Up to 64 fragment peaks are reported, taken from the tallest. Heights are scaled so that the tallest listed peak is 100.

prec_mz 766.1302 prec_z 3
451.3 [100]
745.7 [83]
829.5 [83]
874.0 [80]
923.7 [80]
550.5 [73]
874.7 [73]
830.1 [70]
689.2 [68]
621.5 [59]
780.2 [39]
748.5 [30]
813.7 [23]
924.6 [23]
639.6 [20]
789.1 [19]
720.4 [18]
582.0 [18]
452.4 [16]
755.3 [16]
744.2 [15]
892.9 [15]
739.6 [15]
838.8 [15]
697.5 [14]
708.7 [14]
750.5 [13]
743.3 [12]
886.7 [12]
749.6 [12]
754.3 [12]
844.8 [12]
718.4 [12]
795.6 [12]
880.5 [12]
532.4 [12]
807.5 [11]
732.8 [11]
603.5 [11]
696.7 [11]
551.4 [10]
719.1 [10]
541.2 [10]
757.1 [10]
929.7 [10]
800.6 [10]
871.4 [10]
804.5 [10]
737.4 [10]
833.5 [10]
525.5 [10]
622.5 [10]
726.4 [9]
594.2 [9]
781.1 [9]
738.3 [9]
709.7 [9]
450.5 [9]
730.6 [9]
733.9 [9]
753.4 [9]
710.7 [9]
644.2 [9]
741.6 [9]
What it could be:
  [TMTpro]-EVIQQFIDVLSVAVK[TMTpro], probable, 90%
Modifications: a TMTpro tag on the N-terminus and a TMTpro tag on K15
Calculated mass: 2295.3699 Da
Precursor error: -0.5 ppm
Explained intensity: 53%
Cleavages seen: 8 of 14
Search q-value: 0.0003
Protein: Asparagine synthetase domain-containing protein 1 (ASNSD1, Q9NWL6)
Taxon: Homo sapiens
Neutral mass: 2295.369 Da
Order taken from the database: E1-I7
Ions assigned:
451.3 → y1
452.4 → y1 M+1
550.5 → y2
551.4 → y2 M+1
582.0 → b7++
621.5 → y3
622.5 → y3 M+1
639.6 → b8++
689.2 → b9++
745.7 → b10++
780.2 → b11-H2O++
789.1 → b11++
807.5 → y5
829.5 → b12-H2O++
838.8 → b12++
874.0 → b13++
923.7 → b14++

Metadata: Source organism: Homo sapiens. Experimental condition: strain: HEK293T; material: cultured cells; extract: AHA-labelled newly synthesized proteins, streptavidin enrichment. The peptides come from proteins digested with trypsin. Acquisition details: instrument Orbitrap Fusion Lumos, fragmentation CID. MS2 resolution: low (0.5 m/z tolerance).